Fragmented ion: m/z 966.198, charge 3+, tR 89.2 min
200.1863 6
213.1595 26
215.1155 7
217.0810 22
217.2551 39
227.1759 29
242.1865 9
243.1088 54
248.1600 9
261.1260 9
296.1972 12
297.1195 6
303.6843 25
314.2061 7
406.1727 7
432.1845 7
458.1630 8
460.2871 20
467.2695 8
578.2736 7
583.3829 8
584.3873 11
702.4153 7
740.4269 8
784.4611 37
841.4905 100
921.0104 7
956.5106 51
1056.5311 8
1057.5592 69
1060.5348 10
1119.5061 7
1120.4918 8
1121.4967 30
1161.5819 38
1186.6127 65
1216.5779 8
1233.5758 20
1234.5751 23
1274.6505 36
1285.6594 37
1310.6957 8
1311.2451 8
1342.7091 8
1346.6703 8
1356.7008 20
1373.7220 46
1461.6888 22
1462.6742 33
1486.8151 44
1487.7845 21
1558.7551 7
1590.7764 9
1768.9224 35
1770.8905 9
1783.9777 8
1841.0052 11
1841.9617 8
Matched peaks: {"460.2871": "y4", "784.4611": "y7 +PQV", "841.4905": "y8 +G", "956.5106": "y9 +D", "1057.5592": "y10 +T", "1186.6127": "y11 +E", "1285.6594": "y12 +V", "1356.7008": "y13 +A", "1768.9224": "y17", "1342.7091": "y25²⁺", "213.1595": "b2 +VL", "314.2061": "b3 +T", "740.4269": "b7", "296.1972": "b3-H2O", "217.0810": "internal TD", "242.1865": "internal IK", "261.1260": "internal IM[Oxidation]"}
Ranked matches:
#1 VLTAQNIM[Oxidation]IKPLTTAVETDGPQVALTR (90%)
PTMs: oxidation on M8
Chemical formula: C126H218N34O41S
Monoisotopic mass: 2895.5739 Da
Likely also present: NGAYASYLSGAGPTVIVLTDQDKADQIK, 3+, precursor 965.83. Ions: b3 243.1088, b4 406.1727, y6 702.4153, y11 1274.6505, y12 1373.7220, y16 1783.9777, y17 1841.0052

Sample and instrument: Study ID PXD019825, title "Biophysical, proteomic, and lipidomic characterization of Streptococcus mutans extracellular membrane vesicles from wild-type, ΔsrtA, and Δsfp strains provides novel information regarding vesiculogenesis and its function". The sample analysed here came from Streptococcus mutans serotype C. The digesting enzyme was trypsin. Recorded on Q Exactive HF.